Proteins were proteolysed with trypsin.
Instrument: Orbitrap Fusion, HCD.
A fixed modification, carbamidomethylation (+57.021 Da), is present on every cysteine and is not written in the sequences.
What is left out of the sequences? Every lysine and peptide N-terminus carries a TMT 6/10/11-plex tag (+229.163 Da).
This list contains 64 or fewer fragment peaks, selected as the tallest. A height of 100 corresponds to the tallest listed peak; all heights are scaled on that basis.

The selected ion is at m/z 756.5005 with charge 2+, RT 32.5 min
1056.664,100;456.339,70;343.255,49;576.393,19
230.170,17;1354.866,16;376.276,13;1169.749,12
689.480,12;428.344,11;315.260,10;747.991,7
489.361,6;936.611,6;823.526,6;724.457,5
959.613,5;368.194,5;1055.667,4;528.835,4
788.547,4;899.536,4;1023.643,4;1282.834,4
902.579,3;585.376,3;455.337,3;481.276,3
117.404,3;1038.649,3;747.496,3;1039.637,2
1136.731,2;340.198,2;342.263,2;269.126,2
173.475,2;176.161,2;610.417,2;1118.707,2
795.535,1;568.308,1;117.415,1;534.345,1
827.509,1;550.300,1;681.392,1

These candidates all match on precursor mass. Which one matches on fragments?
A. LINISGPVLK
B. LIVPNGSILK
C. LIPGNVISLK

LIPGNVISLK, choice C.

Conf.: 99%
Fragment annotation:
whole tag: 230.170
int PGN: 269.126
a1: 315.260
b1: 343.255
int PGNV: 368.194
y1: 376.276
a2: 428.344
b2: 456.339
int PGNVI: 481.276
y2: 489.361
y8 2+: 528.835
int PGNVIS: 568.308
y3: 576.393
y9 2+: 585.376
b4: 610.417
y4: 689.480
b5: 724.457
precursor-H2O 2+: 747.496
precursor-NH3 2+: 747.991
y5: 788.547
a6: 795.535
b6: 823.526
b7: 936.611
y7: 959.613
b8: 1023.643
y8-H2O: 1038.649
y8-NH3: 1039.637
y8: 1056.664
b9-H2O: 1118.707
b9: 1136.731
y9: 1169.749